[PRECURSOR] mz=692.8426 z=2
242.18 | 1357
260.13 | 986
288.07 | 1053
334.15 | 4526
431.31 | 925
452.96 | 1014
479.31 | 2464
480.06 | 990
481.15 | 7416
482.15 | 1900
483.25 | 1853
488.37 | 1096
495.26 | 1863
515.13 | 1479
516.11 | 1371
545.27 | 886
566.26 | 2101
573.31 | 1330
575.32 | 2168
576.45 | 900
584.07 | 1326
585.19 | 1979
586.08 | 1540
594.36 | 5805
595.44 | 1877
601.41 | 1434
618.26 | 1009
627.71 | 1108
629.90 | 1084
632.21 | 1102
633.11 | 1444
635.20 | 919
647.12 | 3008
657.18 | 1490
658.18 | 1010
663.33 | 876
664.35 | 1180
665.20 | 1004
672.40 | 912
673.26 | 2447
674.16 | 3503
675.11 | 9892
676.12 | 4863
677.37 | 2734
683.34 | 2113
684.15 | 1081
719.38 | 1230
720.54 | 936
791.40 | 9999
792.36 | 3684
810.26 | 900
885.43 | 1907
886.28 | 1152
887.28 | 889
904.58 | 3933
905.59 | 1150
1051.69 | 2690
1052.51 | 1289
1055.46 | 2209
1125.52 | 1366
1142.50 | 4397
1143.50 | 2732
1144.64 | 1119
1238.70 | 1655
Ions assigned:
y2 +IK	260.13
y4 +NN	488.37
y5 +S	575.32
y7 +TD	791.40
y8 +L	904.58
y8²⁺	452.96
y9 +F	1051.69
b3 +VAM(diox)	334.15
b4 +F	481.15
b5 +L	594.36
b7 +TD	810.26
b10 +SNN	1125.52
b11 +I	1238.70
y2-H2O	242.18
b6-H2O	677.37
a5	566.26
b4 isotope	482.15
y5 isotope	576.45
b5 isotope	595.44
y7 isotope	792.36
y8 isotope	905.59
y9 isotope	1052.51
Likeliest peptide: VAM(diox)FLTDSNNIK (confidence 85%)
Elemental formula: C59H97N15O21S; Theoretical neutral mass: 1383.6704 Da; Precursor error: +0.2 ppm; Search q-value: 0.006; Protein: Lysine--tRNA ligase (KARS1, Q15046); Position in protein: 554-565; Organism: Homo sapiens; Observed mass: 1383.671 Da; Residues the ladder does not order: V1-M3, T6-D7

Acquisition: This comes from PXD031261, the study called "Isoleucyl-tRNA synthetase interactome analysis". In terms of species, the sample is from Homo sapiens. Experimental condition: strain: HEK293T; material: cells (anti-Flag affinity purification eluate); treatment: bait: Flag-tagged IARS1 construct; extract: anti-Flag immunoprecipitation, in-gel trypsin digest. Digest: trypsin. Instrument used: Orbitrap Fusion Lumos. The fragment scans are low resolution (about ±0.5 m/z).